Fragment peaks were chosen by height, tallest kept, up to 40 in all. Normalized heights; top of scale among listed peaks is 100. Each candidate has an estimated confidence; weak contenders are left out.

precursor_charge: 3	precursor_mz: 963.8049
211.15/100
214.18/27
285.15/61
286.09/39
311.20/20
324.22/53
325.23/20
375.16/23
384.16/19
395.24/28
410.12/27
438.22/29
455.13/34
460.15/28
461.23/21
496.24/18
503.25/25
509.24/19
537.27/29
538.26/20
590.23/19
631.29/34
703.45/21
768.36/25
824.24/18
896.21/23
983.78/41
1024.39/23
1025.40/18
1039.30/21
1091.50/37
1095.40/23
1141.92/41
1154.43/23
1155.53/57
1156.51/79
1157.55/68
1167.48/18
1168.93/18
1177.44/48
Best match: NVPIIATSQGYVYMDAAAQQHQQAER (99%)
Modifications: none; Matched intensity: 30%; Bonds covered: 12 of 25; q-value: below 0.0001; Protein match: Transcription repressor NadR (nadR, P39667); Residues: 54-79
Fragment matches:
m/z 375.16: y3
m/z 503.25: y4
m/z 631.29: y5
m/z 768.36: y6
m/z 1024.39: y8
m/z 1095.40: y9
m/z 824.24: y14++
m/z 983.78: y17++
m/z 1141.92: y20++
m/z 1177.44: y21++
m/z 214.18: b2
m/z 311.20: b3
m/z 537.27: b5
m/z 1025.40: y8 iso1

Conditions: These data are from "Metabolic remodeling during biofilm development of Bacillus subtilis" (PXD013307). Taxon: Bacillus subtilis subsp. subtilis NCIB 3610 = ATCC 6051 = DSM 10. The sample: strain: NCIB 3610; material: pellicle biofilm cells; time: 32 h. The digestion used trypsin. The peptide ions were fragmented by HCD. Fragments were measured at unit resolution, so match them within 0.5 m/z.